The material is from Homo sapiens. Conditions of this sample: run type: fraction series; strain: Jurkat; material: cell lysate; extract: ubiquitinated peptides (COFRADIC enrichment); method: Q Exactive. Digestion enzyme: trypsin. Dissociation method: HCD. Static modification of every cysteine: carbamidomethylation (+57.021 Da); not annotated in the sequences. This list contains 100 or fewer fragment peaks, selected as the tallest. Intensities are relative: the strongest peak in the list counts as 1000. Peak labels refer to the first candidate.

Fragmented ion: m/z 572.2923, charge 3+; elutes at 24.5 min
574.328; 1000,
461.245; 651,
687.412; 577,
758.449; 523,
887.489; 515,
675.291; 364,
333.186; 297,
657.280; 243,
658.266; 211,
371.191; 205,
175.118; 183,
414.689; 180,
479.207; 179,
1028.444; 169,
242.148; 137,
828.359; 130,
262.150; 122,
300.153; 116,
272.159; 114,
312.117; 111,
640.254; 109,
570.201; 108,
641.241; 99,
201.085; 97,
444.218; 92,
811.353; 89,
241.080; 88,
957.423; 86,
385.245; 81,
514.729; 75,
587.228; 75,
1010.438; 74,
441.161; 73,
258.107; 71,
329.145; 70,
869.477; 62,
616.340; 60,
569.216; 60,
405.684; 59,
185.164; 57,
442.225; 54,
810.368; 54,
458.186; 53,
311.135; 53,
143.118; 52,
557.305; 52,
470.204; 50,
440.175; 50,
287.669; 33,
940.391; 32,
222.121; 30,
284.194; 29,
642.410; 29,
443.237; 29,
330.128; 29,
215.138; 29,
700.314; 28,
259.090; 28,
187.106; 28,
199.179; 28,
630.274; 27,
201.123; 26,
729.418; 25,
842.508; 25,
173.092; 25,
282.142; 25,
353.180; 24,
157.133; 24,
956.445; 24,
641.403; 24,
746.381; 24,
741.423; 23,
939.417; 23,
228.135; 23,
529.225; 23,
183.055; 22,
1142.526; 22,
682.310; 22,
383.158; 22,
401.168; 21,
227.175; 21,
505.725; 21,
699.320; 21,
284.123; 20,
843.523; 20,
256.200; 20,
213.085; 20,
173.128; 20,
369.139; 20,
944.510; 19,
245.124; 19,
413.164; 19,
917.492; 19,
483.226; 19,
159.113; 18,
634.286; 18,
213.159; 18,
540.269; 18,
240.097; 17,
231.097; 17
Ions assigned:
175.12 → y1 +R
262.15 → y2 +S
333.19 → y3 +A
461.25 → y4 +Q
574.33 → y5 +L
287.67 → y5++
687.41 → y6 +L
758.45 → y7 +A
887.49 → y8 +E
258.11 → b2 +QE
329.15 → b3 +A
458.19 → b4 +E
587.23 → b5 +E
658.27 → b6 +A
414.69 → b7++ +K[Acetyl]
479.21 → b8++ +E
1028.44 → b9 +A
514.73 → b9++
245.12 → y2-NH3
443.24 → y4-H2O
444.22 → y4-NH3
222.12 → y4-H2O++
557.31 → y5-NH3
741.42 → y7-NH3
869.48 → y8-H2O
240.10 → b2-H2O
241.08 → b2-NH3
311.14 → b3-H2O
312.12 → b3-NH3
440.18 → b4-H2O
441.16 → b4-NH3
569.22 → b5-H2O
570.20 → b5-NH3
640.25 → b6-H2O
641.24 → b6-NH3
405.68 → b7-H2O++
940.39 → b8-NH3
470.20 → b8-H2O++
1010.44 → b9-H2O
505.73 → b9-H2O++
630.27 → a6
173.09 → internal EA-CO
199.18 → internal LL-CO
201.09 → internal EA
227.18 → internal LL
231.10 → internal EE-CO
242.15 → internal AK[Acetyl]
259.09 → internal EE
272.16 → internal K[Acetyl]E-CO
282.14 → internal K[Acetyl]E-H2O
300.15 → internal K[Acetyl]E
330.13 → internal EAE
353.18 → internal EAK[Acetyl]-H2O
371.19 → internal EAK[Acetyl]
401.17 → internal AEEA
442.23 → internal AK[Acetyl]EA
143.12 → imm K(ac)
Suggested sequence: QEAEEAK[Acetyl]EALLQASR
Posterior probability: 99%
Calculated monoisotopic mass: 1713.8533 Da; Mass error: +1.0 ppm; Bond coverage: 13 of 14; Stretches of unproven order: Q1-E2